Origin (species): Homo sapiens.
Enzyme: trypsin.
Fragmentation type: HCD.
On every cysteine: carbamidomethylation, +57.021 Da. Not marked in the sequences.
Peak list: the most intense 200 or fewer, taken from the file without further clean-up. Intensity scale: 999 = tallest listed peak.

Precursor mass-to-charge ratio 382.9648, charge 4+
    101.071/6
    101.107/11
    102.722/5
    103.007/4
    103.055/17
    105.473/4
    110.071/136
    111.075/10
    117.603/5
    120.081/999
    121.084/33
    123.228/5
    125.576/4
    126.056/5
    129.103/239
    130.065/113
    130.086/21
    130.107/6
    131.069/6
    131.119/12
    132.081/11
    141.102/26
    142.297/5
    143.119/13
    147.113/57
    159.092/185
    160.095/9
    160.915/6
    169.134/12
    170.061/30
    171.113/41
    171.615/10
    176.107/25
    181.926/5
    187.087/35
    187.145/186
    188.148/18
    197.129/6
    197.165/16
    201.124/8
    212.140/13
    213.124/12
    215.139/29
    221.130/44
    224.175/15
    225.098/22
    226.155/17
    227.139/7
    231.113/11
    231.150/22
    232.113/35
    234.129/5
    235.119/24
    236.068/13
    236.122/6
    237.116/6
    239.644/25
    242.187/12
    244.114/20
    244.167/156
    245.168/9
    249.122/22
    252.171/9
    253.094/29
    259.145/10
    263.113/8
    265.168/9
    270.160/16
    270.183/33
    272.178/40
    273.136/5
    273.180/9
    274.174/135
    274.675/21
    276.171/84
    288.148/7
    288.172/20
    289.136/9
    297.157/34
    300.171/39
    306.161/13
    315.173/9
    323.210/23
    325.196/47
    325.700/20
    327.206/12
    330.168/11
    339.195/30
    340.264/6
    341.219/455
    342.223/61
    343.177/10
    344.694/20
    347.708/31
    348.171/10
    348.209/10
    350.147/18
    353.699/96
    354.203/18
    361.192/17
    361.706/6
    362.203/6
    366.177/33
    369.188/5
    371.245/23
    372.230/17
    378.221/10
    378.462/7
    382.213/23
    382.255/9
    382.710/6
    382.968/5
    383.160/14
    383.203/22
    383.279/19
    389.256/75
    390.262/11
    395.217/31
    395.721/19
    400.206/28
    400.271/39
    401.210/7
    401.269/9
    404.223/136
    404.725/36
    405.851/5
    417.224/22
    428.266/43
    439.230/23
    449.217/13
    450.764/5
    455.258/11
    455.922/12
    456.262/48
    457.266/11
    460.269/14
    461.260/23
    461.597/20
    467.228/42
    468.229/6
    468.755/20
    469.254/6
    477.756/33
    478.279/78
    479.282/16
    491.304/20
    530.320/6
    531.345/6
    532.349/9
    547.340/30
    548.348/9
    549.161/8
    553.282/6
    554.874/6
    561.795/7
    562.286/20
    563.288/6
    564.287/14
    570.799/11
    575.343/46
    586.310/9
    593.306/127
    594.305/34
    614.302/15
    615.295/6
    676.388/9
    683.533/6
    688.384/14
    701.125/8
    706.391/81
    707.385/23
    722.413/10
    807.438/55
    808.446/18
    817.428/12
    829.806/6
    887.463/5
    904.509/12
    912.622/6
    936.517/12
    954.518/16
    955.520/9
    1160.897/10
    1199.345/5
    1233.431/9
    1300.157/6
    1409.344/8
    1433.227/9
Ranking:
1) FKLWFTLDHPPK (prob. 99%)
Mods: none
Monoisotopic mass: 1527.8238 Da
Precursor mass error: +4.1 ppm
Bonds covered: 11 of 11
Stretches of unproven order: none
Peaks accounted for: 147.113 -> y1, 244.167 -> y2, 341.219 -> y3, 171.113 -> y3++, 478.279 -> y4, 239.644 -> y4++, 593.306 -> y5, 297.157 -> y5++, 706.391 -> y6, 353.699 -> y6++, 807.438 -> y7, 404.223 -> y7++, 477.756 -> y8++, 570.799 -> y9++, 461.260 -> y11+++, 276.171 -> b2, 389.256 -> b3, 288.172 -> b4++, 361.706 -> b5++, 129.103 -> y1-H2O, 130.086 -> y1-NH3, 226.155 -> y2-H2O, 227.139 -> y2-NH3, 323.210 -> y3-H2O, 460.269 -> y4-H2O, 288.148 -> y5-H2O++, 688.384 -> y6-H2O, 344.694 -> y6-H2O++, 395.217 -> y7-H2O++, 468.755 -> y8-H2O++, 561.795 -> y9-H2O++, 562.286 -> y9-NH3++, 259.145 -> b2-NH3, 371.245 -> b3-H2O, 372.230 -> b3-NH3, 378.462 -> p-H2O++++, 382.968 -> p++++, 187.145 -> internal-TL-CO, 197.129 -> internal-TL-H2O, 215.139 -> internal-TL, 221.130 -> internal-FT-CO, 225.098 -> internal-DH-CO, 231.113 -> internal-FT-H2O, 235.119 -> internal-HP, 242.187 -> internal-KL, 249.122 -> internal-FT, 253.094 -> internal-DH, 272.178 -> internal-LW-CO, 300.171 -> internal-LW, 330.168 -> internal-TLD, 350.147 -> internal-DHP, 366.177 -> internal-LDH, 428.266 -> internal-KLW, 467.228 -> internal-TLDH, 101.107 -> immonium K, 110.071 -> immonium H, 120.081 -> immonium F, 159.092 -> immonium W, 111.075 -> immonium H isotope, 121.084 -> immonium F isotope, 130.107 -> y1-H2O isotope, 160.095 -> immonium W isotope, 171.615 -> y3++ isotope, 188.148 -> internal-TL-CO isotope, 236.122 -> internal-HP isotope, 245.168 -> y2 isotope, 273.180 -> internal-LW-CO isotope, 342.223 -> y3 isotope, 354.203 -> y6++ isotope, 390.262 -> b3 isotope, 395.721 -> y7-H2O++ isotope, 404.725 -> y7++ isotope, 461.597 -> y11+++ isotope, 468.229 -> internal-TLDH isotope, 469.254 -> y8-H2O++ isotope, 479.282 -> y4 isotope, 594.305 -> y5 isotope, 808.446 -> y7 isotope